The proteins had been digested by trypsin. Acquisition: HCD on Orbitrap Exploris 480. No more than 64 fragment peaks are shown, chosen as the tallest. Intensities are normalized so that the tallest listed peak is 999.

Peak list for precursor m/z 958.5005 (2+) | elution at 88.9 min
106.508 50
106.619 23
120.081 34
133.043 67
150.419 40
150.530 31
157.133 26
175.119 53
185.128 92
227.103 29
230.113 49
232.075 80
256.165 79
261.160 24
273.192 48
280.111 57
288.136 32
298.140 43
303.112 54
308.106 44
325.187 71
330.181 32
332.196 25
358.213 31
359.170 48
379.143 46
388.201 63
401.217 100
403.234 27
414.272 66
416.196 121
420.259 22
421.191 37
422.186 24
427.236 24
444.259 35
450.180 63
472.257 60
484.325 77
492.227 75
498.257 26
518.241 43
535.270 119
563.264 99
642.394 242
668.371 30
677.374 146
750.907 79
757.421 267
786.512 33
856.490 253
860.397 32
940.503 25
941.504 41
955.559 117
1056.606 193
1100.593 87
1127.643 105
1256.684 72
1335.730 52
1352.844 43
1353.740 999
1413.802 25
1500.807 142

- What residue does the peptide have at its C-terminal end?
  R, arginine.

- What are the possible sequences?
  LAAC(+57.02)FPEATVVN(+0.98)GTPVIR
P(correct): 99%

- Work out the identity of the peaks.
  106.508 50 n/a
106.619 23 n/a
120.081 34 imm F
133.043 67 imm C(cam)
150.419 40 n/a
150.530 31 n/a
157.133 26 a2
175.119 53 y1
185.128 92 b2
227.103 29 internal PE
230.113 49 n/a
232.075 80 internal AC(+57.02)
256.165 79 b3
261.160 24 n/a
273.192 48 n/a
280.111 57 internal C(+57.02)F-CO
288.136 32 n/a
298.140 43 internal PEA
303.112 54 internal AAC(+57.02)
308.106 44 internal C(+57.02)F
325.187 71 n/a
330.181 32 n/a
332.196 25 n/a
358.213 31 n/a
359.170 48 n/a
379.143 46 internal AC(+57.02)F
388.201 63 a4
401.217 100 n/a
403.234 27 n/a
414.272 66 n/a
416.196 121 b4
420.259 22 n/a
421.191 37 n/a
422.186 24 n/a
427.236 24 n/a
444.259 35 n/a
450.180 63 internal AAC(+57.02)F
472.257 60 n/a
484.325 77 y4
492.227 75 n/a
498.257 26 internal PEATV
518.241 43 n/a
535.270 119 a5
563.264 99 b5
642.394 242 y6
668.371 30 y13-H2O 2+
677.374 146 y13 2+
750.907 79 y14 2+
757.421 267 y7
786.512 33 n/a
856.490 253 y8
860.397 32 b8
940.503 25 n/a
941.504 41 n/a
955.559 117 y9
1056.606 193 y10
1100.593 87 n/a
1127.643 105 y11
1256.684 72 y12
1335.730 52 y13-H2O
1352.844 43 n/a
1353.740 999 y13
1413.802 25 n/a
1500.807 142 y14